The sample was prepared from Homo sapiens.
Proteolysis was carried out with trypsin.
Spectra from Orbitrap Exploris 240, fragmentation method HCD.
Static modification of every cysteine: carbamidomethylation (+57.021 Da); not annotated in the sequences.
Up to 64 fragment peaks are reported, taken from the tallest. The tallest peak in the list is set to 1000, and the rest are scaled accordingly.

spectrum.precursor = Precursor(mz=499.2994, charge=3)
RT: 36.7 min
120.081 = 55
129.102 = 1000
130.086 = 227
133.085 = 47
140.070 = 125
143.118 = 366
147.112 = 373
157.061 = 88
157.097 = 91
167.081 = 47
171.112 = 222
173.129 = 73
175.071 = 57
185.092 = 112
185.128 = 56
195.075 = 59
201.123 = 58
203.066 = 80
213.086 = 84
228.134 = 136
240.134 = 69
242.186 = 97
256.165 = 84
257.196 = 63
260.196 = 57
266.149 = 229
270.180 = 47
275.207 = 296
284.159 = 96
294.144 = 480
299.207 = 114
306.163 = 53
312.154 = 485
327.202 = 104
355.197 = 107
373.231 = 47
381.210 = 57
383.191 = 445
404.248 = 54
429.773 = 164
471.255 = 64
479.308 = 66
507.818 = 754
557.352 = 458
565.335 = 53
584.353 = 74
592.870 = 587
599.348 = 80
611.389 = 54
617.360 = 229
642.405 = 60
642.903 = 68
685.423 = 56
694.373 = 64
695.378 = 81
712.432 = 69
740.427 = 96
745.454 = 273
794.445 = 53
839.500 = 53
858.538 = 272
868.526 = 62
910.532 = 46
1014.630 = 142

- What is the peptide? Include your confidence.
  1. [Gln->pyro-Glu]-QTVAVGVIKNVEKK	99%

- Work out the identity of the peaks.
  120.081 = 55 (?)
129.102 = 1000 (y1-18)
130.086 = 227 (y1-17)
133.085 = 47 (?)
140.070 = 125 (?)
143.118 = 366 (internal-VA-28)
147.112 = 373 (y1)
157.061 = 88 (?)
157.097 = 91 (internal-VG)
167.081 = 47 (?)
171.112 = 222 (internal-VA)
173.129 = 73 (internal-TV-28)
175.071 = 57 (?)
185.092 = 112 (a2)
185.128 = 56 (?)
195.075 = 59 (b2-18)
201.123 = 58 (internal-TV)
203.066 = 80 (?)
213.086 = 84 (b2)
228.134 = 136 (internal-AVG)
240.134 = 69 (?)
242.186 = 97 (internal-IK)
256.165 = 84 (internal-VGV)
257.196 = 63 (y2-18)
260.196 = 57 (?)
266.149 = 229 (?)
270.180 = 47 (internal-VAV)
275.207 = 296 (y2)
284.159 = 96 (a3)
294.144 = 480 (b3-18)
299.207 = 114 (?)
306.163 = 53 (?)
312.154 = 485 (b3)
327.202 = 104 (internal-VAVG)
355.197 = 107 (a4)
373.231 = 47 (y6^2)
381.210 = 57 (?)
383.191 = 445 (b4)
404.248 = 54 (y3)
429.773 = 164 (y7^2)
471.255 = 64 (internal-KNVE)
479.308 = 66 (y8^2)
507.818 = 754 (y9^2)
557.352 = 458 (y10^2)
565.335 = 53 (?)
584.353 = 74 (y11-17^2)
592.870 = 587 (y11^2)
599.348 = 80 (y5-18)
611.389 = 54 (?)
617.360 = 229 (y5)
642.405 = 60 (y12^2)
642.903 = 68 (y12^2 M+1)
685.423 = 56 (?)
694.373 = 64 (?)
695.378 = 81 (?)
712.432 = 69 (?)
740.427 = 96 (?)
745.454 = 273 (y6)
794.445 = 53 (?)
839.500 = 53 (?)
858.538 = 272 (y7)
868.526 = 62 (?)
910.532 = 46 (?)
1014.630 = 142 (y9)

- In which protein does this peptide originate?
  Elongation factor 1-alpha 2 (EEF1A2, Q05639), residues 431 to 444.